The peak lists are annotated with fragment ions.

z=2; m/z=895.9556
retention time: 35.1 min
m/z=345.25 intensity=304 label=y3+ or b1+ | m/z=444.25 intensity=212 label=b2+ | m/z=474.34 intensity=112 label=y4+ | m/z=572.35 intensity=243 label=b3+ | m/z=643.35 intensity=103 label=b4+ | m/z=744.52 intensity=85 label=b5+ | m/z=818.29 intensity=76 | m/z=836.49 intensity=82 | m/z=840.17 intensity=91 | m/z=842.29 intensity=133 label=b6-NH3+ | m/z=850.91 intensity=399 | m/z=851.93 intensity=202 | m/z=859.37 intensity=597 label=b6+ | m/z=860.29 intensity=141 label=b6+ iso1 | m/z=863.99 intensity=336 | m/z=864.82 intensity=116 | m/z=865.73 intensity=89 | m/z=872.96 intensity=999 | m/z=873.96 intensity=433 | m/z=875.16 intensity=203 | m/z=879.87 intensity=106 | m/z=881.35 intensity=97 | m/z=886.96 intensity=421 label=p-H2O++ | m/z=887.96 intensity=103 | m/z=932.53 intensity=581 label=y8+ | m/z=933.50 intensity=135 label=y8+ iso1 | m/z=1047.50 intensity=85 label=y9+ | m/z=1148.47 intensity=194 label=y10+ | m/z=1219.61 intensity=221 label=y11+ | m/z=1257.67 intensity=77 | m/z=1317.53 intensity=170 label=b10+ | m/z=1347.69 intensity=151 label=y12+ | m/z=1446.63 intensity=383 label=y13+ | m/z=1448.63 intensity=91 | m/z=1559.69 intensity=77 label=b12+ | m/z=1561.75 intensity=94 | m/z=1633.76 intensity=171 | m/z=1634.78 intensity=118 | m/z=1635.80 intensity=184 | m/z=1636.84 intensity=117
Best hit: (tmt)-DVQATDTS(fo)IEELGR
Probability correct: 0.55
Other possibilities: (tmt)-DVQATDT(fo)SIEELGR 0.30
Localization is not certain.
Protein's organism: Mus musculus; Neutral mass: 1789.897 Da

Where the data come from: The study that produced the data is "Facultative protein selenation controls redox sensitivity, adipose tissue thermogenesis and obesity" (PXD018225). Sample species: Mus musculus. Proteolytic enzyme: trypsin. Instrument = LTQ Orbitrap Velos; fragmentation = CID. Expect fragment mass errors of up to 0.5 m/z.